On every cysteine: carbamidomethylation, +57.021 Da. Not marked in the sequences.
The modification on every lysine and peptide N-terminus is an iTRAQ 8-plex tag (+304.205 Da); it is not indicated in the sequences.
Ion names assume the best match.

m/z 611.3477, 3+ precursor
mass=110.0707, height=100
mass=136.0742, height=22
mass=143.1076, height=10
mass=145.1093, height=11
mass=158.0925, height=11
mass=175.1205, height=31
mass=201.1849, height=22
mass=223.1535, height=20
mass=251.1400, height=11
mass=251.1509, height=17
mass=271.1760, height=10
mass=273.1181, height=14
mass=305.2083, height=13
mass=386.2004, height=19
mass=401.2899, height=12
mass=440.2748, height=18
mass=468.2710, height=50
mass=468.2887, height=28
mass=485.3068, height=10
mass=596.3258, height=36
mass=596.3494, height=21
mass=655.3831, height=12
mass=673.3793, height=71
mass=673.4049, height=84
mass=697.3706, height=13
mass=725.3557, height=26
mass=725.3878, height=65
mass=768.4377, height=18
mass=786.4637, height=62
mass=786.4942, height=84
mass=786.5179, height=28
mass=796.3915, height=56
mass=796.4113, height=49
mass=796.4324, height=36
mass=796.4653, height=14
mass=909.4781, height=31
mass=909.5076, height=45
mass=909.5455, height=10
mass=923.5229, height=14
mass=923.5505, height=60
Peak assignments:
ion	m/z
y1 +R	175.1205
y3 +LL	401.2899
y6 +GSQ	673.4049
y7 +L	786.4942
y8 +H	923.5505
b1 +Y	468.2710
b2 +Q	596.3258
b3 +E	725.3878
b4 +A	796.4113
b5 +L	909.5076
y1-NH3	158.0925
y2-NH3	271.1760
y6-H2O	655.3831
a1	440.2748
internal LH	251.1509
imm. H	110.0707
imm. Y	136.0742
Best match: YQEALHLGSQLLR
Probability: 0.99
Alternative assignments: none
Elemental formula: C75[13C]7H134N23[15N]O23; Calculated mass: 1831.0259 Da; Mass error: -2.5 ppm; Backbone bonds with an ion: 9 of 12; Source protein: PCI domain-containing protein (PSMD11, A0ABI7XZ17); Protein positions: 143-155; Organism: Felis catus; Precursor neutral mass: 1831.021 Da; Order not fixed by the main ion series: G8-Q10

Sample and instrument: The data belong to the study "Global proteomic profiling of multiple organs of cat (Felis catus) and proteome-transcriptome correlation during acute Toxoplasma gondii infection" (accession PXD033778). The sample originates from Felis catus. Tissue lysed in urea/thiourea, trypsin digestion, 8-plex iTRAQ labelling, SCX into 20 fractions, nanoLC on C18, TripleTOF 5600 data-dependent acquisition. The sample: time: 7 days post-infection. Enzyme: trypsin. The data come from TripleTOF 5600.